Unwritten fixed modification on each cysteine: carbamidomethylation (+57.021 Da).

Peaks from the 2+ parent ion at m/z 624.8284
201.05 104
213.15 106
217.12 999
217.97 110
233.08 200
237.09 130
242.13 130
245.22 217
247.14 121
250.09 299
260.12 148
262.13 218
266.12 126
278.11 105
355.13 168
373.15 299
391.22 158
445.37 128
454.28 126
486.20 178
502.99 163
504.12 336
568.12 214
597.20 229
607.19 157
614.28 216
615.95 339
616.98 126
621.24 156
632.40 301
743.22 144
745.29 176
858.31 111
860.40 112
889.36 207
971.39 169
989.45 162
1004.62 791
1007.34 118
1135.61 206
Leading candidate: IMDGSIKLEDK
Reliability: 99%
Elemental formula: C53H93N13O19S
Theoretical neutral mass: 1247.6431 Da
Explained intensity: 56%
Organism: Bacillus subtilis
Precursor neutral mass: 1247.642 Da
Residues whose order the peaks leave open: G4-I6, K7-L8, D10-K11
Marked peaks: a2 (217.12); b2 (245.22); y2 (262.13); y3 (391.22); y8^2+ (445.37); b5-H2O or y4-H2O (486.20); y9^2+ (502.99); y4 or b5 (504.12); y5-H2O (614.28); p-H2O^2+ (615.95); y5 (632.40); b7 or y6 (745.29); b8 (858.31); y8 (889.36); y9 (1004.62); y10 (1135.61)

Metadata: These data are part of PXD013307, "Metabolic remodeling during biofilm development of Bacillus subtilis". Origin (species): Bacillus subtilis subsp. subtilis NCIB 3610 = ATCC 6051 = DSM 10. Sample conditions: strain: NCIB 3610; material: pellicle biofilm cells; time: 28 h. The digest was prepared with trypsin. Fragmentation technique: HCD. Low-resolution MS/MS; allow 0.5 m/z on fragment masses.